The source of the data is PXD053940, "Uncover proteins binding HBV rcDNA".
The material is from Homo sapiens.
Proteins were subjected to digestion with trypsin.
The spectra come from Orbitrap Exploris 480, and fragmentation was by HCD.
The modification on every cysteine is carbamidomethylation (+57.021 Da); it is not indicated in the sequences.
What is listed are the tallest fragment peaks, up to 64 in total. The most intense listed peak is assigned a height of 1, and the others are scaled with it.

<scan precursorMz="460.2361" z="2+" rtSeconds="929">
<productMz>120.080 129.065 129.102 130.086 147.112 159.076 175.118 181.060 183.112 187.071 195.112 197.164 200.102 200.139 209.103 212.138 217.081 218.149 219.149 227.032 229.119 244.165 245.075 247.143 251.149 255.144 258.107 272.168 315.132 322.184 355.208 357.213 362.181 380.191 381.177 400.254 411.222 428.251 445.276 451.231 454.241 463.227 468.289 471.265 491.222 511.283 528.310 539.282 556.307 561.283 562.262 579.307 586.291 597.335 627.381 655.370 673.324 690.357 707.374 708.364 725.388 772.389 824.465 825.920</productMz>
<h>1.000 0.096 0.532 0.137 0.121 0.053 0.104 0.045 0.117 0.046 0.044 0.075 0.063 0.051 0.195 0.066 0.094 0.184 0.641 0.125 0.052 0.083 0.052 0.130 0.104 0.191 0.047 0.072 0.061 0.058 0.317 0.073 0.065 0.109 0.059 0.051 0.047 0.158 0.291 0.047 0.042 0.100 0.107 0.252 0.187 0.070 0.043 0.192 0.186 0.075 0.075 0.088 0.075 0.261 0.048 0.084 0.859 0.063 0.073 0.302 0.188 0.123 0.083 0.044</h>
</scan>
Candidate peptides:
#1 FVSDQAPR - 99%
Chemical formula: C40H62N12O13 | Calculated mass: 918.4559 Da | Error: +1.9 ppm | Share of listed intensity explained: 37% | Bond coverage: 6 of 7 | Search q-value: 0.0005 | From protein: Unconventional myosin-XVB (MYO15B, Q96JP2) | Location: 1657-1664 | Precursor neutral mass: 918.458 Da
Fragment annotation: [(120.080, "Imm-F"), (175.118, "y1"), (219.149, "a2"), (247.143, "b2"), (255.144, "y2-NH3"), (272.168, "y2"), (451.231, "p-H2O^2"), (454.241, "y4-NH3"), (471.265, "y4"), (586.291, "y5"), (673.324, "y6"), (772.389, "y7")]
Another precursor seems to contribute: KLDAQVQELHAK, charge 3, m/z 460.59; its peaks: y1 147.112, y2 218.149, y3 355.208, b3 357.213, b4 428.251, y4 468.289, b5 556.307, y5 597.335, b6 655.370, y6 725.388